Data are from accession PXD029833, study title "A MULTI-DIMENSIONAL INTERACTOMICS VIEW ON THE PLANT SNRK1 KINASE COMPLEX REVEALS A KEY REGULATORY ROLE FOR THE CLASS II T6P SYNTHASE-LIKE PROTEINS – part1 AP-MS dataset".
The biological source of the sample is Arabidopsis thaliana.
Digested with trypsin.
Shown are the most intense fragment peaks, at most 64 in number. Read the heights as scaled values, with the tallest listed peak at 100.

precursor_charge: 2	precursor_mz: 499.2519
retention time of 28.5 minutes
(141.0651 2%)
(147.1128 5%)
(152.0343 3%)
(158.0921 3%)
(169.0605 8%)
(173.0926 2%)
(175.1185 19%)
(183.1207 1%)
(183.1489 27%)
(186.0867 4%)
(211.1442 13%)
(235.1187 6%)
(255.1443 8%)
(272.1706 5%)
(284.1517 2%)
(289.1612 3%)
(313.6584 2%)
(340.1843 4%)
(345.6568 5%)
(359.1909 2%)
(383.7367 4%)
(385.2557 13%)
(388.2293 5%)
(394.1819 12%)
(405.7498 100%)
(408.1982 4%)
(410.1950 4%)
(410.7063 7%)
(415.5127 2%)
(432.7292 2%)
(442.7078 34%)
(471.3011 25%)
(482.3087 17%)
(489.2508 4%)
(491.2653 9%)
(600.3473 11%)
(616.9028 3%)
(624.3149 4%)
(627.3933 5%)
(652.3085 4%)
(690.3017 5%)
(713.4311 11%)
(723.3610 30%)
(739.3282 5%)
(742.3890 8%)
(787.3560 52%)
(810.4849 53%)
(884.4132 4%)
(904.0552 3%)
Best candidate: LPPHMM[Oxidation]QK
Assignment confidence: 0.50
Other possibilities: LPPHM[Oxidation]MQK, 0.40
Precursor neutral mass: 996.489 Da
Fragment matches for the leading candidate:
147.1128  y1
690.3017  y5
345.6568  y5^2
787.3560  y6
394.1819  y6^2
884.4132  y7
442.7078  y7^2
211.1442  b2
489.2508  y4-64
313.6584  y5-64^2
723.3610  y6-64
410.7063  y7-64^2
183.1489  a2